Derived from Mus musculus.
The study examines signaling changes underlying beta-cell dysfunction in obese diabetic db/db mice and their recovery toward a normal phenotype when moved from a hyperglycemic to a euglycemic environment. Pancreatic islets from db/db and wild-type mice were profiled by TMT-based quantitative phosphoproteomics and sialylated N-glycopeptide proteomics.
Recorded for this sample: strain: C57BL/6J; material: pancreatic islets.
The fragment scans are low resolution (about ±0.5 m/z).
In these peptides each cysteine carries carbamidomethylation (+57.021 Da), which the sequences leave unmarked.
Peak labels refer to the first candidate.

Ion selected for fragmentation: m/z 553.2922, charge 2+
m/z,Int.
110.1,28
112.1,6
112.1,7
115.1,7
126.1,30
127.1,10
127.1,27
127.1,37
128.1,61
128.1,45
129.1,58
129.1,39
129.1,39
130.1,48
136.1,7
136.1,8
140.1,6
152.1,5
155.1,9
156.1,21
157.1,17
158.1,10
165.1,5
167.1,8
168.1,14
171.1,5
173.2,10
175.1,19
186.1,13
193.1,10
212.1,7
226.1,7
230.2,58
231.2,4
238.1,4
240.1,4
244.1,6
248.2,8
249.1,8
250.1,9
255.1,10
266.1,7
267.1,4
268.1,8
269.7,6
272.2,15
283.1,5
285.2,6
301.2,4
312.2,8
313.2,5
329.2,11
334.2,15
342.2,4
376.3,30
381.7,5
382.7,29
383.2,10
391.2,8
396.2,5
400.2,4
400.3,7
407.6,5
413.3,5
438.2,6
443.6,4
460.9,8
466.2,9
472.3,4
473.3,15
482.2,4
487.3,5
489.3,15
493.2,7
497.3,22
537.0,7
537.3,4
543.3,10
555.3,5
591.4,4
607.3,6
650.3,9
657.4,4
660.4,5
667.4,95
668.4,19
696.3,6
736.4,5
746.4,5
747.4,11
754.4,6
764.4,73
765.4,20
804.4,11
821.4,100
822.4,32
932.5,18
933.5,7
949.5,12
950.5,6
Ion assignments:
y1+: 175.1
a2+: 226.1
y2-H3PO4+: 244.1
y6-H3PO4++ or b6++: 334.2
y2+: 342.2
b8++ or y8-H2O++: 466.2
b5-NH3+: 537.3
b6-NH3+: 650.3
b6+ or y6-H3PO4+: 667.4
b7-H2O+: 746.4
b7-NH3+ or y6-H2O+: 747.4
y7-H3PO4+: 754.4
b7+: 764.4
y8-NH3+: 932.5
y8-NH3+ isotope: 933.5
y8+: 949.5
y8+ isotope: 950.5
Leading candidate: RPSGRIPS(+79.97)R
ID confidence: 55%
Competing matches: RPS(+79.97)GRIPSR, probability 10%
Observed mass: 1104.570 Da